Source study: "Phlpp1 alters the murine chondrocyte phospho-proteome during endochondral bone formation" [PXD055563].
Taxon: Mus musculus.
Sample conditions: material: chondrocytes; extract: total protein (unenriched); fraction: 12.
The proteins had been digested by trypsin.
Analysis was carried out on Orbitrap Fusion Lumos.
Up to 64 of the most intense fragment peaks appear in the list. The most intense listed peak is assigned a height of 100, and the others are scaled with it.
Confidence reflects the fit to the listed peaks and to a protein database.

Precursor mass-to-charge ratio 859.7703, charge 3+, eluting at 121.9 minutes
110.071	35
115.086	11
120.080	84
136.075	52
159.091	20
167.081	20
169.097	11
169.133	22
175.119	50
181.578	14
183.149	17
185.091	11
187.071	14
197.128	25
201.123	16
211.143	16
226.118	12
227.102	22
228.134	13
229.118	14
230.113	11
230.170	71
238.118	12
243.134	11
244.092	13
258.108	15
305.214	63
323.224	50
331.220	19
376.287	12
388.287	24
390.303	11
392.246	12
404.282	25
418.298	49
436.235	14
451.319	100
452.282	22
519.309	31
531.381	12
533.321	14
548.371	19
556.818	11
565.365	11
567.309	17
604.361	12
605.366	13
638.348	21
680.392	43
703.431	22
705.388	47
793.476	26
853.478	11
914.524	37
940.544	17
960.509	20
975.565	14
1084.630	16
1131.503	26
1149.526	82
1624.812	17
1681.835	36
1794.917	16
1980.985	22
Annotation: 175.12 = y1 +R | 331.22 = y2 +R | 1149.53 = y9 | 452.28 = b1 +[+304.2071]-F | 567.31 = b2 +D | 680.39 = b3 +L | 793.48 = b4 +I | 940.54 = b5 +F | 120.08 = imm(F) | 136.08 = imm(Y) | 305.21 = intact tag
Peptide candidates:
- [+304.2071]-FDLIFLM[+15.9949]LDPQDEAYDRR, probability 90%
Calculated mass: 2576.2906 Da
Error: -0.6 ppm
Backbone bonds with an ion: 8 of 17
Taxon: Mus musculus
Observed mass: 2576.289 Da
Order not shown by the fragments: L6-D9, P10-D16